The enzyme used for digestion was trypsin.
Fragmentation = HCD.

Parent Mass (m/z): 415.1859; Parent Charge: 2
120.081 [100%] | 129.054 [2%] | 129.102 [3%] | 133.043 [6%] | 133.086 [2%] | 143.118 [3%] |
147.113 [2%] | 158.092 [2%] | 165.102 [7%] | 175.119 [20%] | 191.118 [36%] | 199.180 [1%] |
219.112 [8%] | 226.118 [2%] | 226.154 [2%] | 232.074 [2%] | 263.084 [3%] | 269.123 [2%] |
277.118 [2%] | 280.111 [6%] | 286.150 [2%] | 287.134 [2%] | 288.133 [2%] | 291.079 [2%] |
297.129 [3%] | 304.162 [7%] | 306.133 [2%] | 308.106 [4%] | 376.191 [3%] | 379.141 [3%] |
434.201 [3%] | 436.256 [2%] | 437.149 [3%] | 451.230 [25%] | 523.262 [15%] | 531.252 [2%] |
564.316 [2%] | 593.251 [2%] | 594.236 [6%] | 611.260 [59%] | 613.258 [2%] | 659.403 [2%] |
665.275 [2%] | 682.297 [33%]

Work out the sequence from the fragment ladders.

Since the precursor at m/z 415.1859 has charge 2+, its neutral mass is 828.357 Da.

y series, C-terminal end first, starting from the mass of water plus a proton (19.018):
y1 175.119: +156.101 = R
y2 304.162: +129.043 = E
y3 451.230: +147.068 = F
y4 611.260: +160.030 = C(+57.02)
y5 682.297: +71.037 = A
MH+ exceeds the last y ion by 147.07, corresponding to F

b fragments, read from the N-terminus, starting with one proton (1.007):
b2 219.112: +218.105 = possibly A + F (order not shown)
b3 379.141: +160.029 = C(+57.02)
What is left from the last b ion to MH+ less water: 432.21 = a gap, left open

This spectrum was matched to FAC(cam)FER, which has a computed mass of 828.359 Da.

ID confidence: confident, 99%
Matched peaks: {"y1": 175.119, "y2": 304.162, "y3": 451.230, "y4": 611.260, "y4^2+": 306.133, "y5": 682.297, "b2": 219.112, "b3": 379.141, "y1-NH3": 158.092, "y2-H2O": 286.150, "y2-NH3": 287.134, "y3-NH3": 434.201, "y4-H2O": 593.251, "y4-NH3": 594.236, "y4-H2O^2+": 297.129, "y5-NH3": 665.275, "a2": 191.118, "internal AC(cam)": 232.074, "internal FE": 277.118, "internal C(cam)F-CO": 280.111, "internal C(cam)F": 308.106, "internal C(cam)FE": 437.149, "immonium F": 120.081, "immonium C(cam)": 133.043}